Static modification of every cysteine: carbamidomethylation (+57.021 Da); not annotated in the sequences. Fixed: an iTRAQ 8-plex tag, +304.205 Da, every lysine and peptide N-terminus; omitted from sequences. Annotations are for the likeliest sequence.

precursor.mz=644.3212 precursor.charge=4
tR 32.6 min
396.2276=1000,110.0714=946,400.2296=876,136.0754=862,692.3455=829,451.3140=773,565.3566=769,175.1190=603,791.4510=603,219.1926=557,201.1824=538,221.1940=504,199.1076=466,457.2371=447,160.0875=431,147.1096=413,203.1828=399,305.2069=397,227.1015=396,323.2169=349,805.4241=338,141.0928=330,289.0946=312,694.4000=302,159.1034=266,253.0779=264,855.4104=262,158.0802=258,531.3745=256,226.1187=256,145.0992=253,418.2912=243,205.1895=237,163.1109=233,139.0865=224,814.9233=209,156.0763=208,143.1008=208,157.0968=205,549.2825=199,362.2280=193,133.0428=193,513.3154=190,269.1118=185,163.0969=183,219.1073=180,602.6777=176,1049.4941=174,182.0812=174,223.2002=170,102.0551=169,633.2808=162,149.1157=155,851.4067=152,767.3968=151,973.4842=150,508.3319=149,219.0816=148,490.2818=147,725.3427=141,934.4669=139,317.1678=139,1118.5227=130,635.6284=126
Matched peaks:
102.0551 imm(E)
133.0428 imm(C(cam))
289.0946 internal CAG
305.2069 intact tag
362.2280 b1
396.2276 y5^2
451.3140 y1
490.2818 b2
508.3319 y2
565.3566 y3
692.3455 b4
694.4000 y4
791.4510 y5
805.4241 b5
934.4669 b6
1049.4941 b7
1118.5227 b8-18
Assignment: GQSDIEDSM(ox)ICAGVPEGGK
Posterior probability: 99%
Formula: C92[13C]14H176N28[15N]2O39S2
Calculated monoisotopic mass: 2573.2563 Da
Mass error: -0.2 ppm
Share of listed intensity explained: 31%
Backbone bonds with an ion: 11 of 18
Residues the ladder does not order: S3-D4, S8-V14

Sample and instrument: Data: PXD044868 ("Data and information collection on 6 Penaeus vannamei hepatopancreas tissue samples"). The specimen is from Penaeus vannamei. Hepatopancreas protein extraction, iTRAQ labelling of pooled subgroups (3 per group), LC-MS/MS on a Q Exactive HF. Sample conditions: material: hepatopancreas; treatment: white spot syndrome virus infection; time: 12 h post infection. Proteins were proteolysed with trypsin. Acquisition was done on Q Exactive HF.